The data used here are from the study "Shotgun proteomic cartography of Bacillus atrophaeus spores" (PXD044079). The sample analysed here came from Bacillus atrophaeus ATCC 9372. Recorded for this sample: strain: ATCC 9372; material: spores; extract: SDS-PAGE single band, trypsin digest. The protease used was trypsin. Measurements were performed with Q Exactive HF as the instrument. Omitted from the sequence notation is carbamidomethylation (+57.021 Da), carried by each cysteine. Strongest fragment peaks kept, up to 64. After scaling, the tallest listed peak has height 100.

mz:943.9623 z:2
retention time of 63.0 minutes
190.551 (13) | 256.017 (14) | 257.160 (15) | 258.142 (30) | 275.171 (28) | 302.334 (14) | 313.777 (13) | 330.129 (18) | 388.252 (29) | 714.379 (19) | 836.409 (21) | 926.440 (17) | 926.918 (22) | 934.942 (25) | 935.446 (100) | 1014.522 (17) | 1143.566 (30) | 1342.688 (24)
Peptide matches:
* QSAEEAKETAQYYLQK (probable, 90%)
Modifications: none
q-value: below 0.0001
From protein: Glutamine ABC transporter (ATP-binding protein) (BATR1942_11430, A0ABM5LZR0)
Residues: 108-123
Organism: Bacillus atrophaeus
Identified fragments:
257.160,y2-H2O
258.142,y2-NH3
275.171,y2
330.129,int AEE
388.252,y3
714.379,y5
836.409,y14++
934.942,precursor-H2O++
935.446,precursor-NH3++
1014.522,y8
1143.566,y9
1342.688,y11